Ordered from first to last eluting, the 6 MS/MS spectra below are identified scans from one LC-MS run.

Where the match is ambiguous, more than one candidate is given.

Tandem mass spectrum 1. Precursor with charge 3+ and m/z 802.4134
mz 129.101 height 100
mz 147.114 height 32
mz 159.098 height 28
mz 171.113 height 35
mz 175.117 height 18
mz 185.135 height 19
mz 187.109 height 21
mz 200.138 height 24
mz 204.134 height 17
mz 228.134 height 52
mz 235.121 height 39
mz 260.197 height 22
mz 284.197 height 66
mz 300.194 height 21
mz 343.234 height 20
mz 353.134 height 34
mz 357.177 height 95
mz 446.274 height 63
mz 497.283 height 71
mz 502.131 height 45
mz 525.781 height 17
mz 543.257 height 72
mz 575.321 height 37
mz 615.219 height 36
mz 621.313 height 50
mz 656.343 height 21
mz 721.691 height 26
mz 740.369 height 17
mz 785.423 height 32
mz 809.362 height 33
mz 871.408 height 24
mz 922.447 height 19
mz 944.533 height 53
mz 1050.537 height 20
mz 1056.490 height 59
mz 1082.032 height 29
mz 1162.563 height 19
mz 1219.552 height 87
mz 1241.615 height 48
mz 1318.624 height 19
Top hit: IKPHLMSQDLPEDWDKQPVK with an M+1 precursor
Match confidence: probable, 85%
Other contenders: none
Ion assignments:
129.101,y1-H2O
147.114,y1
300.194,y5(2+)
343.234,y3
525.781,b9(2+)
621.313,y10(2+)
721.691,y18(3+)
1050.537,b9
1082.032,y18(2+)
1241.615,y10

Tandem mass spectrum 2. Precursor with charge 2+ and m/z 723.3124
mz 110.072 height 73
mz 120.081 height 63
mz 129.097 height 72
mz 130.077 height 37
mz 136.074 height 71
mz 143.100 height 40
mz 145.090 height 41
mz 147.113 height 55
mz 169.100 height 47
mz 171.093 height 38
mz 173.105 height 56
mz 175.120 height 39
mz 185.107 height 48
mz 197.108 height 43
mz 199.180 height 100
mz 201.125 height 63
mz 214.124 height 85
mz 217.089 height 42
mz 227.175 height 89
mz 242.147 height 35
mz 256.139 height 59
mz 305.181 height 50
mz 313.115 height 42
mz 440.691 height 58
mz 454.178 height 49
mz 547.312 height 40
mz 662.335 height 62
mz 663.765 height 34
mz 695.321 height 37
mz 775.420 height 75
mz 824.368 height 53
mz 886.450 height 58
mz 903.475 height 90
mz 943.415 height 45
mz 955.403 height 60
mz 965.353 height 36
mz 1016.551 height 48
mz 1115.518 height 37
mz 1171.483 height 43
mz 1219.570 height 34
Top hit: ATTSEMEAAVASC(+45.99)K with an M+1 precursor
Match confidence: probable, 90%
Other contenders: none
Ion assignments:
147.113,y1
454.178,y4
695.321,y7
824.368,y8
955.403,y9
1171.483,y11

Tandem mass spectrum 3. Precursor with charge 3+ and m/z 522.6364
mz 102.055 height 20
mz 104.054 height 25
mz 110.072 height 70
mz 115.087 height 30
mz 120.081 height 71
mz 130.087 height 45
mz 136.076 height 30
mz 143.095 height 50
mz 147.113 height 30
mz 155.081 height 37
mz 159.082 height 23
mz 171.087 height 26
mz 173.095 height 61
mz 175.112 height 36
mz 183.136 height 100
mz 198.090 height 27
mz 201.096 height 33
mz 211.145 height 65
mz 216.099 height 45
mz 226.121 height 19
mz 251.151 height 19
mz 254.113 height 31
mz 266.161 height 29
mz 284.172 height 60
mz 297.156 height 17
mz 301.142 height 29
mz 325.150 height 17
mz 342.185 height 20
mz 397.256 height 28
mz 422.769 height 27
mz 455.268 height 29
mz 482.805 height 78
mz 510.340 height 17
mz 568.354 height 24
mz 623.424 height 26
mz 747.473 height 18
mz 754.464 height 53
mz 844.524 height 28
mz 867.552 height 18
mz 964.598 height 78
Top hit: EAAASGLPLMIIIHK with an M+2 precursor
Match confidence: confident, 99%
Other contenders: none
Ion assignments:
102.055,a1
104.054,immonium M
110.072,immonium H
130.087,y1-NH3
147.113,y1
173.095,a2
211.145,int LP
216.099,int ASG
251.151,int IH
254.113,b3-H2O
266.161,y2-H2O
284.172,y2
325.150,b4-H2O
342.185,int PLM
397.256,y3
455.268,int LPLM
482.805,y8(2+)
510.340,y4
568.354,int PLMII
623.424,y5
754.464,y6
867.552,y7
964.598,y8

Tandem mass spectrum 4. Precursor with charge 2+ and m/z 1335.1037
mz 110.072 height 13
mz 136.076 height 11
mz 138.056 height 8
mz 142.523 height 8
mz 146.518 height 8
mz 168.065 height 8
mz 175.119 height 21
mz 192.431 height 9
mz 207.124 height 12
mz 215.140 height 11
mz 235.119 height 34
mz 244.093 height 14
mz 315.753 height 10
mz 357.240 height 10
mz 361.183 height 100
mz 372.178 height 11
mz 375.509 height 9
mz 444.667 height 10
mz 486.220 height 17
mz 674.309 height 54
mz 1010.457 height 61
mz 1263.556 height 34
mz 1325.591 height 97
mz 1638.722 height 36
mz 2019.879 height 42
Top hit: EIENYPHFFLDFENAQPTDGER with an M+1 precursor
Match confidence: probable, 90%
Other contenders: none
Ion assignments:
110.072,immonium H
136.076,immonium Y
175.119,y1
207.124,int PH-CO
215.140,a2
235.119,int PH
244.093,int EN
361.183,y3
372.178,b3
486.220,b4
674.309,y6
1010.457,y17(2+)
1263.556,y11
1325.591,parent-H2O(2+)
1638.722,y14

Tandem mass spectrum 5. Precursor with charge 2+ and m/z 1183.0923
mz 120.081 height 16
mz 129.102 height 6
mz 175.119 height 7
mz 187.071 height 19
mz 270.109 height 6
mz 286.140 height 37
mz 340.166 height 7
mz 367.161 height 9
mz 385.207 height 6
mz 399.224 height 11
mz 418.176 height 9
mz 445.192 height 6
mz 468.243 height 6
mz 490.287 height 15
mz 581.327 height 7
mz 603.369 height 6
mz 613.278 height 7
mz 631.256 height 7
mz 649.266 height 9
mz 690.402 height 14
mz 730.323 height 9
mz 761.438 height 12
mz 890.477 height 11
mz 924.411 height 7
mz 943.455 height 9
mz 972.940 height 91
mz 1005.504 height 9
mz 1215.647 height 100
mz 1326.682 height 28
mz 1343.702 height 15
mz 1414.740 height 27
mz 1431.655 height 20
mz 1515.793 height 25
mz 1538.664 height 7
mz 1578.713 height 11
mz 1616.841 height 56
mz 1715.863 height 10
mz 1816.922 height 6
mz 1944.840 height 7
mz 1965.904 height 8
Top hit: GEVLC(+45.99)TVTTAQPLDEASLTELK with an M+1 precursor
Match confidence: confident, 99%
Other contenders: none
Ion assignments:
129.102,y1-H2O
187.071,b2
286.140,b3
399.224,b4
490.287,y4
603.369,y5
613.278,int PLDEAS
631.256,b6-H2O
649.266,b6
690.402,y6
730.323,b7-H2O
761.438,y7
890.477,y8
1005.504,y9
1215.647,y11
1326.682,y12-NH3
1343.702,y12
1414.740,y13
1515.793,y14
1616.841,y15

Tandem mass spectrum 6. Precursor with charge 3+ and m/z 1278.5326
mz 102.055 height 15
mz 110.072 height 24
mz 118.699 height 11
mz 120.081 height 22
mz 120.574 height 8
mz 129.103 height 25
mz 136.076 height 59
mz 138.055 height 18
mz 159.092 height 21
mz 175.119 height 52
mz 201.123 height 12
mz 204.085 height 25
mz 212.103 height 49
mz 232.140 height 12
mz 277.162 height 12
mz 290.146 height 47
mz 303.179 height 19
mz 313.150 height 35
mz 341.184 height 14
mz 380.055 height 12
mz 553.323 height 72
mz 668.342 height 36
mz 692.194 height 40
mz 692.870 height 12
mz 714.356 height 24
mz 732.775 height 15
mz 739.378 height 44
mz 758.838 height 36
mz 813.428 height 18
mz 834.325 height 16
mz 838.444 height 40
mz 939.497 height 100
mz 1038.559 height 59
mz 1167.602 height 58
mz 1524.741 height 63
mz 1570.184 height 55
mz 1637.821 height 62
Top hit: DC(+45.99)DPNTGETDDEGYEDEYVLEDLEVTVADHIQR with an M+3 precursor
Match confidence: probable, 85%
Other contenders: none
Ion assignments:
102.055,immonium E
110.072,immonium H
136.076,immonium Y
175.119,y1
201.123,int VT
212.103,int PN
277.162,y4(2+)
303.179,y2
313.150,int PNT
380.055,b3
553.323,y4
668.342,y5
692.194,b6
739.378,y6
838.444,y7
939.497,y8
1038.559,y9
1167.602,y10
1524.741,y13
1570.184,y27(2+)
1637.821,y14

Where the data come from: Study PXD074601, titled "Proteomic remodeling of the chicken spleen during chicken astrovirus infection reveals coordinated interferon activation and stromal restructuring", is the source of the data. Source organism: Gallus gallus. The protease used was trypsin. Measured on Q Exactive.